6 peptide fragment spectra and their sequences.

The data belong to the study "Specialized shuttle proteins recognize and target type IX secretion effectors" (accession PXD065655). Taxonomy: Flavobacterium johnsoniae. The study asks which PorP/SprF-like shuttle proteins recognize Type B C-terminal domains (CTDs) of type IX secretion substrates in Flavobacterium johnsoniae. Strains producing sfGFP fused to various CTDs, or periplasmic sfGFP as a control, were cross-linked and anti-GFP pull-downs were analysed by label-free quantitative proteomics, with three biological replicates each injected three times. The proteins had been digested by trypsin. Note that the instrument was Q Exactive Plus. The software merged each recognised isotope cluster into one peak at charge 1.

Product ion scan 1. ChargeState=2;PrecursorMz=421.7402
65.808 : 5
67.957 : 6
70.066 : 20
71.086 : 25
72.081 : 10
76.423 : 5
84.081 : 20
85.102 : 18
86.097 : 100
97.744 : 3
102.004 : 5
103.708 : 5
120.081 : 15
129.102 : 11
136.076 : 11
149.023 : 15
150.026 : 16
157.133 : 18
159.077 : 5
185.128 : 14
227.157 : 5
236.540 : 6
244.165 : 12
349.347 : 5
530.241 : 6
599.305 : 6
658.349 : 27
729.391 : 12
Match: IASAANAPK [good]
Chemical formula: C36H63N11O12 | Calculated mass: 841.4658 Da | Bond coverage: 3 of 8 | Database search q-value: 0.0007 | Measured neutral mass: 841.466 Da
Peak annotations:
65.808 : 5 <n/a>
67.957 : 6 <n/a>
70.066 : 20 <imm P>
71.086 : 25 <n/a>
72.081 : 10 <n/a>
76.423 : 5 <n/a>
84.081 : 20 <imm K-NH3>
85.102 : 18 <n/a>
86.097 : 100 <imm L/I>
97.744 : 3 <n/a>
102.004 : 5 <n/a>
103.708 : 5 <n/a>
120.081 : 15 <n/a>
129.102 : 11 <y1-H2O>
136.076 : 11 <n/a>
149.023 : 15 <n/a>
150.026 : 16 <n/a>
157.133 : 18 <a2>
159.077 : 5 <int. AS>
185.128 : 14 <b2>
227.157 : 5 <n/a>
236.540 : 6 <n/a>
244.165 : 12 <y2>
349.347 : 5 <n/a>
530.241 : 6 <n/a>
599.305 : 6 <b7>
658.349 : 27 <y7>
729.391 : 12 <y8>

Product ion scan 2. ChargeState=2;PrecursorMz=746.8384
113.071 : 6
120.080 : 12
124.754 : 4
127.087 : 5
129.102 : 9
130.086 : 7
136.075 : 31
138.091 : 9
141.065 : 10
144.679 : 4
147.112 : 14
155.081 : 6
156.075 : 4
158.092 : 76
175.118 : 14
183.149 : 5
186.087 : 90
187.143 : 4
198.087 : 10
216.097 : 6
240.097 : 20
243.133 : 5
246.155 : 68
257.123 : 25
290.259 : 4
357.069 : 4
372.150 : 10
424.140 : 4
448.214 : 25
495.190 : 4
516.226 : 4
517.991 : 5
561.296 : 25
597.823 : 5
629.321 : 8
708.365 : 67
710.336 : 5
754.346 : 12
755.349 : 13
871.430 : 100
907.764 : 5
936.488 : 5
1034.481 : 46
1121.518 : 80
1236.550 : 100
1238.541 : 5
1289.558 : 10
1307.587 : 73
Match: NAADSYYFISDAR [firm]
Chemical formula: C66H93N17O23 | Calculated mass: 1491.6630 Da | Bond coverage: 9 of 12 | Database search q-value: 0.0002 | Measured neutral mass: 1491.662 Da
Peak annotations:
113.071 : 6 <n/a>
120.080 : 12 <imm F>
124.754 : 4 <n/a>
127.087 : 5 <n/a>
129.102 : 9 <n/a>
130.086 : 7 <n/a>
136.075 : 31 <imm Y>
138.091 : 9 <n/a>
141.065 : 10 <n/a>
144.679 : 4 <n/a>
147.112 : 14 <n/a>
155.081 : 6 <n/a>
156.075 : 4 <n/a>
158.092 : 76 <a2>
175.118 : 14 <y1>
183.149 : 5 <n/a>
186.087 : 90 <b2>
187.143 : 4 <n/a>
198.087 : 10 <n/a>
216.097 : 6 <n/a>
240.097 : 20 <b3-NH3>
243.133 : 5 <n/a>
246.155 : 68 <y2>
257.123 : 25 <b3>
290.259 : 4 <n/a>
357.069 : 4 <n/a>
372.150 : 10 <b4>
424.140 : 4 <n/a>
448.214 : 25 <y4>
495.190 : 4 <n/a>
516.226 : 4 <n/a>
517.991 : 5 <n/a>
561.296 : 25 <y5>
597.823 : 5 <n/a>
629.321 : 8 <n/a>
708.365 : 67 <y6>
710.336 : 5 <n/a>
754.346 : 12 <n/a>
755.349 : 13 <n/a>
871.430 : 100 <y7>
907.764 : 5 <n/a>
936.488 : 5 <n/a>
1034.481 : 46 <n/a>
1121.518 : 80 <y9>
1236.550 : 100 <y10>
1238.541 : 5 <n/a>
1289.558 : 10 <n/a>
1307.587 : 73 <y11>

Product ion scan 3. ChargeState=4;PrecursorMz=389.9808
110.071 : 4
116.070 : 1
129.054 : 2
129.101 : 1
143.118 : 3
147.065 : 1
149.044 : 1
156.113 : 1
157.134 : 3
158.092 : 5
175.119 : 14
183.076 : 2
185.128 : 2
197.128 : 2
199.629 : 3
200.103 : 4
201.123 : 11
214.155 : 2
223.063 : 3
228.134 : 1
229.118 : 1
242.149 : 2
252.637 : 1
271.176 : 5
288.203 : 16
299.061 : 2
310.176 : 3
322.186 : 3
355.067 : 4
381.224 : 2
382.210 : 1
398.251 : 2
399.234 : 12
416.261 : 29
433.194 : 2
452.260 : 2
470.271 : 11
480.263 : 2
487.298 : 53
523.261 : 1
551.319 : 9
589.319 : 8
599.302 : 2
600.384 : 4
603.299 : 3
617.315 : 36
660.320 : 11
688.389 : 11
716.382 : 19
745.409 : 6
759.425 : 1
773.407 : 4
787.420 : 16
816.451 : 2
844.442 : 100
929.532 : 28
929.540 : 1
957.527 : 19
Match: ALHGTHVAGIIAQIR [firm]
Chemical formula: C69H117N23O18 | Calculated mass: 1555.8947 Da | Bond coverage: 11 of 14 | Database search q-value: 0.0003 | Measured neutral mass: 1555.894 Da
Peak annotations:
110.071 : 4 <imm H>
116.070 : 1 <n/a>
129.054 : 2 <n/a>
129.101 : 1 <n/a>
143.118 : 3 <n/a>
147.065 : 1 <n/a>
149.044 : 1 <n/a>
156.113 : 1 <n/a>
157.134 : 3 <a2>
158.092 : 5 <y1-NH3>
175.119 : 14 <y1>
183.076 : 2 <n/a>
185.128 : 2 <b2>
197.128 : 2 <n/a>
199.629 : 3 <n/a>
200.103 : 4 <int. AQ>
201.123 : 11 <n/a>
214.155 : 2 <int. QI-CO>
223.063 : 3 <n/a>
228.134 : 1 <int. VAG>
229.118 : 1 <n/a>
242.149 : 2 <int. QI>
252.637 : 1 <n/a>
271.176 : 5 <y2-NH3>
288.203 : 16 <y2>
299.061 : 2 <n/a>
310.176 : 3 <n/a>
322.186 : 3 <b3>
355.067 : 4 <n/a>
381.224 : 2 <b12+++>
382.210 : 1 <n/a>
398.251 : 2 <y3-H2O>
399.234 : 12 <y3-NH3>
416.261 : 29 <y3>
433.194 : 2 <int. HGTH>
452.260 : 2 <n/a>
470.271 : 11 <y4-NH3>
480.263 : 2 <n/a>
487.298 : 53 <y4>
523.261 : 1 <n/a>
551.319 : 9 <n/a>
589.319 : 8 <a6>
599.302 : 2 <b6-H2O>
600.384 : 4 <y5>
603.299 : 3 <n/a>
617.315 : 36 <b6>
660.320 : 11 <n/a>
688.389 : 11 <a7>
716.382 : 19 <b7>
745.409 : 6 <n/a>
759.425 : 1 <a8>
773.407 : 4 <n/a>
787.420 : 16 <b8>
816.451 : 2 <a9>
844.442 : 100 <b9>
929.532 : 28 <a10>
929.540 : 1 <n/a>
957.527 : 19 <b10>

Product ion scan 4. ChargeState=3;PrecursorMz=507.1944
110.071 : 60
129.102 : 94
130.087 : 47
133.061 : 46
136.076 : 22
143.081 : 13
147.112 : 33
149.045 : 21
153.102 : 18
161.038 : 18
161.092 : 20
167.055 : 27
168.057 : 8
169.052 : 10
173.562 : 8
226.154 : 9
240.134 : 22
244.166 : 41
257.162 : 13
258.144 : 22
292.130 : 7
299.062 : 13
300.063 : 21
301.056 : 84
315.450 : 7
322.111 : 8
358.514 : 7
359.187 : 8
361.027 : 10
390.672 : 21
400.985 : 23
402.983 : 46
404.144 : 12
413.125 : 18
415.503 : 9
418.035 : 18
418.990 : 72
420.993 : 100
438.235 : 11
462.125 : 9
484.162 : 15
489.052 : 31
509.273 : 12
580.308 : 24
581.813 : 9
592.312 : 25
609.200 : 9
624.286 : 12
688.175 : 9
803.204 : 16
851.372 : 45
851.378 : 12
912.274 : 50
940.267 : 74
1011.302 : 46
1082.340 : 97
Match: DC[Carbamidomethyl]HDC[Carbamidomethyl]DHAAYQK [firm]
Chemical formula: C60H86N20O23S2 | Calculated mass: 1518.5616 Da | Bond coverage: 7 of 11 | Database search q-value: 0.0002 | Measured neutral mass: 1518.561 Da
Peak annotations:
110.071 : 60 <imm H>
129.102 : 94 <y1-H2O>
130.087 : 47 <y1-NH3>
133.061 : 46 <n/a>
136.076 : 22 <imm Y>
143.081 : 13 <n/a>
147.112 : 33 <y1>
149.045 : 21 <n/a>
153.102 : 18 <n/a>
161.038 : 18 <n/a>
161.092 : 20 <n/a>
167.055 : 27 <n/a>
168.057 : 8 <n/a>
169.052 : 10 <n/a>
173.562 : 8 <n/a>
226.154 : 9 <n/a>
240.134 : 22 <n/a>
244.166 : 41 <n/a>
257.162 : 13 <y2-H2O>
258.144 : 22 <y2-NH3>
292.130 : 7 <n/a>
299.062 : 13 <n/a>
300.063 : 21 <n/a>
301.056 : 84 <n/a>
315.450 : 7 <n/a>
322.111 : 8 <n/a>
358.514 : 7 <n/a>
359.187 : 8 <y6++>
361.027 : 10 <n/a>
390.672 : 21 <n/a>
400.985 : 23 <n/a>
402.983 : 46 <n/a>
404.144 : 12 <n/a>
413.125 : 18 <b3>
415.503 : 9 <n/a>
418.035 : 18 <n/a>
418.990 : 72 <n/a>
420.993 : 100 <n/a>
438.235 : 11 <y3>
462.125 : 9 <n/a>
484.162 : 15 <int. C[Carbamidomethyl]DHA>
489.052 : 31 <n/a>
509.273 : 12 <y4>
580.308 : 24 <y5>
581.813 : 9 <n/a>
592.312 : 25 <n/a>
609.200 : 9 <n/a>
624.286 : 12 <n/a>
688.175 : 9 <b5>
803.204 : 16 <b6>
851.372 : 45 <n/a>
851.378 : 12 <n/a>
912.274 : 50 <a7>
940.267 : 74 <b7>
1011.302 : 46 <b8>
1082.340 : 97 <b9>

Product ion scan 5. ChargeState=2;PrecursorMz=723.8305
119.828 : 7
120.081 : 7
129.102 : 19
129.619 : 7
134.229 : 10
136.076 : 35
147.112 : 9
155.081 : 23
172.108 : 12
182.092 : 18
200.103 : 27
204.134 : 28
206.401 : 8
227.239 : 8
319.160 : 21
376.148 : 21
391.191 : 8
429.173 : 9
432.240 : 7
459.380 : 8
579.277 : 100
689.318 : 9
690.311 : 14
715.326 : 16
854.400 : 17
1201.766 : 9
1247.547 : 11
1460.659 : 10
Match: QAYTEFQPYDGK [firm]
Chemical formula: C66H91N15O22 | Calculated mass: 1445.6463 Da | Bond coverage: 6 of 11 | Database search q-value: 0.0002 | Measured neutral mass: 1445.646 Da
Peak annotations:
119.828 : 7 <n/a>
120.081 : 7 <imm F>
129.102 : 19 <y1-H2O>
129.619 : 7 <n/a>
134.229 : 10 <n/a>
136.076 : 35 <imm Y>
147.112 : 9 <y1>
155.081 : 23 <n/a>
172.108 : 12 <a2>
182.092 : 18 <b2-H2O>
200.103 : 27 <b2>
204.134 : 28 <y2>
206.401 : 8 <n/a>
227.239 : 8 <n/a>
319.160 : 21 <y3>
376.148 : 21 <int. PYD>
391.191 : 8 <n/a>
429.173 : 9 <n/a>
432.240 : 7 <n/a>
459.380 : 8 <n/a>
579.277 : 100 <y5>
689.318 : 9 <y6-H2O>
690.311 : 14 <y6-NH3>
715.326 : 16 <n/a>
854.400 : 17 <y7>
1201.766 : 9 <n/a>
1247.547 : 11 <y10>
1460.659 : 10 <n/a>

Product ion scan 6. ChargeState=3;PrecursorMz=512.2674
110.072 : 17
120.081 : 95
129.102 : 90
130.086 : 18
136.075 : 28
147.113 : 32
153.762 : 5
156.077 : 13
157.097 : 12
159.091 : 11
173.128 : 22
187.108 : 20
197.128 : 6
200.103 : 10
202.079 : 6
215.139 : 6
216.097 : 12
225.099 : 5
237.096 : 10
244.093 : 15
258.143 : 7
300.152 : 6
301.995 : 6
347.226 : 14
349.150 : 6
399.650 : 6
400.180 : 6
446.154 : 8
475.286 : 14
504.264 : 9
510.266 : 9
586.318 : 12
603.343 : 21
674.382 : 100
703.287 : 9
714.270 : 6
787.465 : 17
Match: GVNESNFLAQQSLK [firm]
Chemical formula: C66H107N19O23 | Calculated mass: 1533.7787 Da | Bond coverage: 8 of 13 | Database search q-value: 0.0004 | Measured neutral mass: 1533.780 Da
Peak annotations:
110.072 : 17 <n/a>
120.081 : 95 <imm F>
129.102 : 90 <a2>
130.086 : 18 <y1-NH3>
136.075 : 28 <n/a>
147.113 : 32 <y1>
153.762 : 5 <n/a>
156.077 : 13 <n/a>
157.097 : 12 <b2>
159.091 : 11 <n/a>
173.128 : 22 <n/a>
187.108 : 20 <n/a>
197.128 : 6 <n/a>
200.103 : 10 <int. AQ>
202.079 : 6 <n/a>
215.139 : 6 <n/a>
216.097 : 12 <int. QS>
225.099 : 5 <n/a>
237.096 : 10 <n/a>
244.093 : 15 <int. NE>
258.143 : 7 <n/a>
300.152 : 6 <n/a>
301.995 : 6 <n/a>
347.226 : 14 <y3>
349.150 : 6 <int. SNF>
399.650 : 6 <n/a>
400.180 : 6 <b4>
446.154 : 8 <n/a>
475.286 : 14 <y4>
504.264 : 9 <n/a>
510.266 : 9 <n/a>
586.318 : 12 <y5-NH3>
603.343 : 21 <y5>
674.382 : 100 <y6>
703.287 : 9 <n/a>
714.270 : 6 <n/a>
787.465 : 17 <y7>